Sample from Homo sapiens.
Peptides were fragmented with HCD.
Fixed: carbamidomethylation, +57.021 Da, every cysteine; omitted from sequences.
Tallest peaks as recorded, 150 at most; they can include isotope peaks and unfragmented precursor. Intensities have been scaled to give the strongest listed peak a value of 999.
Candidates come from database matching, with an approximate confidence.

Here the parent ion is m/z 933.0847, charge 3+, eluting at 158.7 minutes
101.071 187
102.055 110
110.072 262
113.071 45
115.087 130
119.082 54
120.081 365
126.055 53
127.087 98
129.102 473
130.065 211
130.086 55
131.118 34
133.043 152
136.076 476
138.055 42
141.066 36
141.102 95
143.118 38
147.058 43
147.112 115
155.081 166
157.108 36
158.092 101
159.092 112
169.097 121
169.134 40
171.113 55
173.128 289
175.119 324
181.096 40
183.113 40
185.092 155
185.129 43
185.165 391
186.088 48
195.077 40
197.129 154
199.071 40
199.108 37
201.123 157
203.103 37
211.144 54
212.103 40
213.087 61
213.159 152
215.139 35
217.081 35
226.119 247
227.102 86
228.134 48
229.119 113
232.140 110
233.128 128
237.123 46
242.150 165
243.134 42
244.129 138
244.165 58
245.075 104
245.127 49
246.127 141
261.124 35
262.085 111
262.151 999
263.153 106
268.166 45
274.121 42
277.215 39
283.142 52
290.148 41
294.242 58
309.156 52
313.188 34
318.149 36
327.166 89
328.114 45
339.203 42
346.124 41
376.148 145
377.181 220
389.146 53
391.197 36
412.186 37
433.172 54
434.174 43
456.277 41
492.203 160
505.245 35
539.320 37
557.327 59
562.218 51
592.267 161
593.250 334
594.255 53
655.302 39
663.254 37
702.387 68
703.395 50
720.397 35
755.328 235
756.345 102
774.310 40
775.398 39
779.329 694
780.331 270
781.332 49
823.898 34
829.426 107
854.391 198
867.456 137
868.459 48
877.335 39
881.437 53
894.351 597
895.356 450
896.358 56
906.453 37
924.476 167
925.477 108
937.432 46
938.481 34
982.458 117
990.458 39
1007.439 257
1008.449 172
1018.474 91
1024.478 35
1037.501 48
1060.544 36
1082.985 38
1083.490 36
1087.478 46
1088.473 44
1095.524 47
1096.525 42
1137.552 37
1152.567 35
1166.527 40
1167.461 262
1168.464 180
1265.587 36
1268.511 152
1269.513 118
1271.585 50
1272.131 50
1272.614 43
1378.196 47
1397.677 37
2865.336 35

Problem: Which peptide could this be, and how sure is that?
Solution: VLDKTYFGPYDETTCIDWTDDSR 99%

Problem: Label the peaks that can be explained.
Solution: 102.055 -> E immonium, 120.081 -> F immonium, 127.087 -> internal GP-CO, 133.043 -> C(cam) immonium, 136.076 -> Y immonium, 155.081 -> internal GP, 157.108 -> y1-H2O, 158.092 -> y1-NH3, 159.092 -> W immonium, 175.119 -> y1, 185.092 -> internal TT-H2O, 185.165 -> a2, 199.071 -> internal TD-H2O, 201.123 -> internal LD-CO, 203.103 -> internal TT, 213.159 -> b2, 217.081 -> internal TD, 229.119 -> internal LD, 233.128 -> internal PY-CO, 244.129 -> internal DK, 245.075 -> internal DE, 245.127 -> y2-NH3, 246.127 -> internal CI-CO, 261.124 -> internal PY, 262.085 -> internal TC, 262.151 -> y2, 263.153 -> y2 isotope, 274.121 -> internal CI, 328.114 -> internal DET-H2O, 346.124 -> internal DET, 376.148 -> internal PYD, 377.181 -> y3, 389.146 -> internal CID, 412.186 -> internal TYF, 433.172 -> internal GPYD, 456.277 -> b4, 492.203 -> y4, 539.320 -> b5-H2O, 557.327 -> b5, 593.250 -> y5, 594.255 -> y5 isotope, 702.387 -> b6-H2O, 703.395 -> b6-H2O isotope, 720.397 -> b6, 756.345 -> b13-H2O++, 779.329 -> y6, 780.331 -> y6 isotope, 781.332 -> y6 2nd isotope, 867.456 -> b7, 868.459 -> b7 isotope, 877.335 -> y7-NH3, 894.351 -> y7, 895.356 -> y7 isotope, 896.358 -> y7 2nd isotope, 906.453 -> b8-H2O, 924.476 -> b8, 925.477 -> b8 isotope, 1007.439 -> y8, 1008.449 -> y8 isotope, 1167.461 -> y9, 1168.464 -> y9 isotope, 1268.511 -> y10, 1269.513 -> y10 isotope